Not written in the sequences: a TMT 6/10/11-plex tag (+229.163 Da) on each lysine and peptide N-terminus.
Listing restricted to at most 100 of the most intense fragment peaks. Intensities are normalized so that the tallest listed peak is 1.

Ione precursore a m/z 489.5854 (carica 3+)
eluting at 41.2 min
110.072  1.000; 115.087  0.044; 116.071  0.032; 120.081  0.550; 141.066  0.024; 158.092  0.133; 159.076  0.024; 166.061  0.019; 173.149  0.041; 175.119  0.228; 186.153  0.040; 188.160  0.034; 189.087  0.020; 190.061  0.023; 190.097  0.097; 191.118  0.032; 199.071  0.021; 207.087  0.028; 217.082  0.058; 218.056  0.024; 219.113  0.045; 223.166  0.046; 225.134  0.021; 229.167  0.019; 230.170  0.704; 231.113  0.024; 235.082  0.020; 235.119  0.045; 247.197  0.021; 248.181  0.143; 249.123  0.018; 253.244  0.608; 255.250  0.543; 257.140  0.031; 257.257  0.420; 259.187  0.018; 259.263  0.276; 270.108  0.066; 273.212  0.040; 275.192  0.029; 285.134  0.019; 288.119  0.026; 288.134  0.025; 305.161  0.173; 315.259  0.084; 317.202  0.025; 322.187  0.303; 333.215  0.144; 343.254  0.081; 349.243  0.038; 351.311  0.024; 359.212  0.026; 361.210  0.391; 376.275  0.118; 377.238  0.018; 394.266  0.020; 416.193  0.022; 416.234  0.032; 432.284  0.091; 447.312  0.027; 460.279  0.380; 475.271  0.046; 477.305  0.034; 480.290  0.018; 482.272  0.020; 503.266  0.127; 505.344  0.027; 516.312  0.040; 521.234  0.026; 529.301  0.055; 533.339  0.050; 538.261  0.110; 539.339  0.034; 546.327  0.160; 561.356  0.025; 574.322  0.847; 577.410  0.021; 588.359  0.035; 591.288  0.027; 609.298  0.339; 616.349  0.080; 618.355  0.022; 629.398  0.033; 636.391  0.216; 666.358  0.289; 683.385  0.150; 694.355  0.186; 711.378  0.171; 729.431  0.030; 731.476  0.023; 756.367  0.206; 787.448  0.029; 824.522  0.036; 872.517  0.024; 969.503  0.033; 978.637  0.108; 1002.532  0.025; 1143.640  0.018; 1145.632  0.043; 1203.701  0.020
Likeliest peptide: MVNHFASEFR (prob. 99%)
Mods: only the fixed ones | Chemical formula: C63[13C]4H100N17[15N]O17S | Error: +0.3 ppm | Backbone bonds with an ion: 8 of 9 | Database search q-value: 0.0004 | Precursor neutral mass: 1465.734 Da | Residues whose order the peaks leave open: S7-E8
Annotated peaks: Imm-H (110.072), Imm-F (120.081), internal AS-H2O (141.066), y_1-NH3 (158.092), internal AS (159.076), y_1 (175.119), internal SE-CO (189.087), internal FA-CO (191.118), internal SE-H2O (199.071), internal SE (217.082), internal FA (219.113), tag ion (230.170), internal HF-CO (257.140), internal ASE-H2O (270.108), internal HF (285.134), internal ASE (288.119), y_2-NH3 (305.161), y_2 (322.187), a_1 (333.215), b_1 (361.210), a_2 (432.284), b_2 (460.279), y_4-NH3 (521.234), y_4 (538.261), a_3 (546.327), b_3 (574.322), y_5-H2O (591.288), y_5 (609.298), a_4 (683.385), b_4-NH3 (694.355), b_4 (711.378), y_6 (756.367)

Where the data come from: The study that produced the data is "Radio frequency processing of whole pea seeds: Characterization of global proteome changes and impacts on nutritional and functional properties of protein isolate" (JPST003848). The sample was sourced from Lathyrus oleraceus subsp. oleraceus. Sample conditions: material: seed protein isolate. The proteins were cleaved with trypsin. The instrument used was Q Exactive.